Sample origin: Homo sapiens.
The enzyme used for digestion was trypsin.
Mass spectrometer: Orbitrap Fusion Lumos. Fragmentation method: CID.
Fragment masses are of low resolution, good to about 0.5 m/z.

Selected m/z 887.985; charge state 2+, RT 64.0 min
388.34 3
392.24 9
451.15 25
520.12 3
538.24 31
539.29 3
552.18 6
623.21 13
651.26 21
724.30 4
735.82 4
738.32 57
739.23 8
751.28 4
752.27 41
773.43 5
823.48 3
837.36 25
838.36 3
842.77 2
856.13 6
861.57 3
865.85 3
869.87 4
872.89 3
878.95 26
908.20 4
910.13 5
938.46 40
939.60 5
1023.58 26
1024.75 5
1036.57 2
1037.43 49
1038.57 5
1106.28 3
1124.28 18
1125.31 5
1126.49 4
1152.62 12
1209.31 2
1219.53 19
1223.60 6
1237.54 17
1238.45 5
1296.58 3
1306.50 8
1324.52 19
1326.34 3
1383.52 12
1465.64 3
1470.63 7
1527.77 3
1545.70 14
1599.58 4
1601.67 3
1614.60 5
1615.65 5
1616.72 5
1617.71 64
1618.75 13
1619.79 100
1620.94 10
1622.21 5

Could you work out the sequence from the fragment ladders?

Precursor (2+) at m/z 887.985: neutral mass 1773.955 Da.

y series, reading in from the C-terminus, initial value water plus a proton (19.018):
y1 451.15: +432.13 = K(+304.21)
y2 538.24: +87.09 = S
y3 651.26: +113.02 = L/I
y4 738.32: +87.06 = S
y5 837.36: +99.04 = V
y6 1023.58: +186.22 = W
y7 1152.62: +129.04 = E
y8 1223.60: +70.98 = A
y9 1383.52: +159.92 = C(+57.02)
Last y -> MH+ (whole peptide): 391.44 = S with the terminal +304.21

Series: b; read from: N-terminus; start: a proton (1.007):
b1 392.24: +391.23 = S with the terminal +304.21
b2 552.18: +159.94 = C(+57.02)
b3 623.21: +71.03 = A
b4 752.27: +129.06 = E
b5 938.46: +186.19 = W
b6 1037.43: +98.97 = V
b7 1124.28: +86.85 = S
b8 1237.54: +113.26 = L/I
b9 1324.52: +86.98 = S
Subtract the last b ion from the whole peptide (MH+, less water): 432.43 = K(+304.21)

Spectrum assigned to [TMTpro]-SC[Carbamidomethyl]AEWVSLSK[TMTpro] (calc. 1773.958 Da). The mass differences alone cannot distinguish L from I.

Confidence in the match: 99%
Peak annotations: [(392.24, "b1"), (451.15, "y1"), (520.12, "y2-H2O"), (538.24, "y2"), (539.29, "y2 isotope"), (552.18, "b2"), (623.21, "b3"), (651.26, "y3"), (724.30, "a4"), (738.32, "y4"), (739.23, "y4 isotope"), (752.27, "b4"), (837.36, "y5"), (838.36, "y5 isotope"), (878.95, "prec-H2O^2+"), (938.46, "b5"), (939.60, "b5 isotope"), (1023.58, "y6"), (1024.75, "y6 isotope"), (1037.43, "b6"), (1038.57, "b6 isotope"), (1106.28, "b7-H2O"), (1124.28, "b7"), (1125.31, "b7 isotope"), (1152.62, "y7"), (1219.53, "b8-H2O"), (1223.60, "y8"), (1237.54, "b8"), (1238.45, "b8 isotope"), (1296.58, "a9"), (1306.50, "b9-H2O"), (1324.52, "b9"), (1383.52, "y9")]